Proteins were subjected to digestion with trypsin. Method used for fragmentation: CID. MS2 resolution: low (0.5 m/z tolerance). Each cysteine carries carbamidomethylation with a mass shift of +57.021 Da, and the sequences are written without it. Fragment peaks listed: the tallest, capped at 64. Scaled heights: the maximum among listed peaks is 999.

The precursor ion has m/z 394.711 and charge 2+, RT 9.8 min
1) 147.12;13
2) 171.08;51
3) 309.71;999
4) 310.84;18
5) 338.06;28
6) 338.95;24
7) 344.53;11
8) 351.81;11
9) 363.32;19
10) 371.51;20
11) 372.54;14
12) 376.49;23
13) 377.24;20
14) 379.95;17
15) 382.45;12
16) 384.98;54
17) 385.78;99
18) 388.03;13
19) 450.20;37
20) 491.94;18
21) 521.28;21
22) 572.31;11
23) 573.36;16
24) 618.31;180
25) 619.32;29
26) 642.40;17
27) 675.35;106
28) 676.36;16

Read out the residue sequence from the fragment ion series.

The 2+ precursor at m/z 394.711 corresponds to a neutral mass of 787.407 Da.

y ladder, read from the C-terminal end, beginning with water plus a proton (19.018):
y1 147.12: +128.10 = K/Q
y? 450.20: +303.08 = possibly F + R, or M(+15.99) + R (order not shown)
y? 521.28: +71.08 = A
y? 618.31: +97.03 = P
y? 675.35: +57.04 = G
Difference between MH+ and the last y ion: 113.06 = L/I

Combined: LGPA[303.08 Da](K/Q). These steps give only the mass of each gap. Mass does not tell L from I, so L stands for either.

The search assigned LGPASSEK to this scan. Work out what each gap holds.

303.08 = SSE (calculated 303.107)
The whole peptide comes to 787.408 Da, against 787.407 measured.

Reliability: secure
Peak labels: 147.12: y_1; 171.08: b_2; 309.71: y_6++; 338.06: y_7++; 385.78: prec-H2O++; 450.20: y_4; 521.28: y_5; 618.31: y_6; 619.32: y_6 M+1; 675.35: y_7; 676.36: y_7 M+1